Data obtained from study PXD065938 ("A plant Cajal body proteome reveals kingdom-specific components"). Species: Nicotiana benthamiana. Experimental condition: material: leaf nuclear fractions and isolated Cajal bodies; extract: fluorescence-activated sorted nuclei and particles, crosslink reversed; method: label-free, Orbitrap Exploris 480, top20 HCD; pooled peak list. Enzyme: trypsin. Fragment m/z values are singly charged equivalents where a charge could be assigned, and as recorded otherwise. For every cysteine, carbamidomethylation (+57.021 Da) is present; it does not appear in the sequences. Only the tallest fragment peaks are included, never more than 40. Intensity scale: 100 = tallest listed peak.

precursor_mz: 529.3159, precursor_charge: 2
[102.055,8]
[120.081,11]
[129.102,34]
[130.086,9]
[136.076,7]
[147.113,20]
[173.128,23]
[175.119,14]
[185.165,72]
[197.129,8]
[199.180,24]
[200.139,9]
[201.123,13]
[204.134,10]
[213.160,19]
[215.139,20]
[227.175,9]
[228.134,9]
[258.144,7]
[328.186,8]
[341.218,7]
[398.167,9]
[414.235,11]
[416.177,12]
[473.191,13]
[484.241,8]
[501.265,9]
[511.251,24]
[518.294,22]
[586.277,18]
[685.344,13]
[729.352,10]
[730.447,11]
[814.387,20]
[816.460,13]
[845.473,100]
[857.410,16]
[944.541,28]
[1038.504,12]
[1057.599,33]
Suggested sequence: LVDLDQVKK (confidence 95%)
Mods: none; Share of listed intensity explained: 43%; Neutral mass: 1056.617 Da; Stretches of unproven order: L4-K8
Marked peaks:
[102.055,8] none
[120.081,11] none
[129.102,34] y1-H2O
[130.086,9] y1-NH3
[136.076,7] none
[147.113,20] y1
[173.128,23] none
[175.119,14] none
[185.165,72] a2
[197.129,8] none
[199.180,24] none
[200.139,9] none
[201.123,13] none
[204.134,10] none
[213.160,19] b2
[215.139,20] none
[227.175,9] none
[228.134,9] none
[258.144,7] none
[328.186,8] b3
[341.218,7] none
[398.167,9] none
[414.235,11] y7-H2O²⁺
[416.177,12] none
[473.191,13] none
[484.241,8] none
[501.265,9] none
[511.251,24] none
[518.294,22] none
[586.277,18] none
[685.344,13] none
[729.352,10] none
[730.447,11] y6
[814.387,20] none
[816.460,13] none
[845.473,100] y7
[857.410,16] none
[944.541,28] y8
[1038.504,12] none
[1057.599,33] none